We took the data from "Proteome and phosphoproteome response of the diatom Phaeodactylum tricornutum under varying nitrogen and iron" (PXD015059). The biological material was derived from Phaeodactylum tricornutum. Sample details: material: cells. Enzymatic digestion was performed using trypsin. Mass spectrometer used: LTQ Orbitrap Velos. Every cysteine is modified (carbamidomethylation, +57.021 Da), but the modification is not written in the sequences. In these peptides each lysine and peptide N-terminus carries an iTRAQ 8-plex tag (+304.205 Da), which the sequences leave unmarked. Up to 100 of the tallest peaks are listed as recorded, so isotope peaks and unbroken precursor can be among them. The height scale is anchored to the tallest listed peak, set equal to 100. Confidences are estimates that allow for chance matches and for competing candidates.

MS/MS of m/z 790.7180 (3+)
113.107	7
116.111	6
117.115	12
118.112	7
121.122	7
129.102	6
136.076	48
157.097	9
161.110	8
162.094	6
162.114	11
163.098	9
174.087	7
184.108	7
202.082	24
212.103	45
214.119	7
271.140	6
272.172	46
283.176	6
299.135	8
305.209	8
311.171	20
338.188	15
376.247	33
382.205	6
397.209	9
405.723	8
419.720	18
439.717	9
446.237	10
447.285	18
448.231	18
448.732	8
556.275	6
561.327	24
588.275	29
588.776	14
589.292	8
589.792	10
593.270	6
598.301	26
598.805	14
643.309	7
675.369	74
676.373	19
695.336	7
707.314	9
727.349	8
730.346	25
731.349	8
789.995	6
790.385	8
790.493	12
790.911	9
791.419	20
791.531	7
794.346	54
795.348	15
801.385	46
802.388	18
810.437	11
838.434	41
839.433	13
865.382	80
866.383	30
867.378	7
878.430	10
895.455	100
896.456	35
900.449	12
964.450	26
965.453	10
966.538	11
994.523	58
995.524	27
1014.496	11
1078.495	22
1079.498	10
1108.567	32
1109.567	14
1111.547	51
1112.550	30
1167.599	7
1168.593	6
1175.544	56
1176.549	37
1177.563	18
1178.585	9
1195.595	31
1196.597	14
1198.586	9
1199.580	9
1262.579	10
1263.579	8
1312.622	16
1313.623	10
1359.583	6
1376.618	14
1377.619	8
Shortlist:
1) AANNYGVNSPNVASNM[+15.9949]SSPR [99%]
Calculated mass: 2369.1337 Da; Share of listed intensity explained: 84%; Backbone bonds with an ion: 17 of 19; Organism: Phaeodactylum tricornutum; Neutral mass: 2369.132 Da
Marked peaks: b6 = 895.455, y8 = 865.382, b4 = 675.369, b7 = 994.523, y11 = 1175.544, y7 = 794.346, y11-64 = 1111.547, Y immonium = 136.076, y8-64 = 801.385, y2 = 272.172, int PN = 212.103, b5 = 838.434, y11 M+1 = 1176.549, b6 M+1 = 896.456, b1 = 376.247, b8 = 1108.567, b9 = 1195.595, y11-64 M+1 = 1112.550, y8 M+1 = 866.383, y11(2+) = 588.275, b7 M+1 = 995.524, y9 = 964.450, y7-64 = 730.346, int NS = 202.082, b3 = 561.327, y10 = 1078.495, int PNV = 311.171, b4 M+1 = 676.373, y8-64 M+1 = 802.388, b2 = 447.285, y13-64 = 1312.622, y7 M+1 = 795.348, b8 M+1 = 1109.567, b9 M+1 = 1196.597, y13 = 1376.618, y11(2+) M+1 = 588.776, b5 M+1 = 839.433, y9-64 = 900.449, reporter = 117.115, a5 = 810.437, y10-64 = 1014.496, y12 = 1262.579, b6-17 = 878.430, y10 M+1 = 1079.498, y9 M+1 = 965.453, y4 = 446.237, y13-64 M+1 = 1313.623, int GV = 157.097, y12-64 = 1198.586, y6 = 707.314, b9-17 = 1178.585, y12-64 M+1 = 1199.580, y7-64 M+1 = 731.349, y13 M+1 = 1377.619, y12 M+1 = 1263.579, int NSP = 299.135, intact tag = 305.209, a9 = 1167.599, reporter = 121.122, int VN = 214.119, int PN-28 = 184.108, reporter = 118.112, int NS-28 = 174.087, reporter = 113.107, int GVN = 271.140, int PNVA = 382.205, int GV-28 = 129.102, y11-64(2+) = 556.275, y13-17 = 1359.583, a9 M+1 = 1168.593, reporter = 116.111, y5 = 593.270